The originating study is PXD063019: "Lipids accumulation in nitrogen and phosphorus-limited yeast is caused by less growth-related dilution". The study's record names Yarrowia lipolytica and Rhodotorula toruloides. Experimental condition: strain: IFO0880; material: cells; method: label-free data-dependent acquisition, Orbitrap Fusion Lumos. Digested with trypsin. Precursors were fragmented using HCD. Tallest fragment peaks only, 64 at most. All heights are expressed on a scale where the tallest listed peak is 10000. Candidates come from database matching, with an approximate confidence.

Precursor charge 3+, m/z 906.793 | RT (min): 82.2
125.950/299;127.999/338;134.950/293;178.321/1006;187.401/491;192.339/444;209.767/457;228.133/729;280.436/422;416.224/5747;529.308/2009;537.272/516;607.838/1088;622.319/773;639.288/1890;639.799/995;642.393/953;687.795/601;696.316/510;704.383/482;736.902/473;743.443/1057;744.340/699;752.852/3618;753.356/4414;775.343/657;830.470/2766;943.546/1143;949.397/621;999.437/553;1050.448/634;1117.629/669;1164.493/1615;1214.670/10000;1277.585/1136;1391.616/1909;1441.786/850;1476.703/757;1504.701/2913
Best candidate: REWSSESSTNLNLPSSLSTLLPSGR (0.99)
PTMs: none
Elemental formula: C115H188N34O42
Intensity explained: 87%
Cleavages seen: 14 of 24
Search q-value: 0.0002
Interpreted peaks: 228.133 -> internal NL, 416.224 -> y4, 529.308 -> y5, 607.838 -> y12^2+, 639.288 -> b11^2+, 642.393 -> y6, 687.795 -> b12-17^2+, 696.316 -> b12^2+, 743.443 -> y7, 744.340 -> b13-17^2+, 752.852 -> b13^2+, 753.356 -> b13^2+ isotope, 775.343 -> b6, 830.470 -> y8, 943.546 -> y9, 949.397 -> b8, 1050.448 -> b9, 1117.629 -> y11, 1164.493 -> b10, 1214.670 -> y12, 1277.585 -> b11, 1391.616 -> b12, 1441.786 -> y14, 1476.703 -> a13, 1504.701 -> b13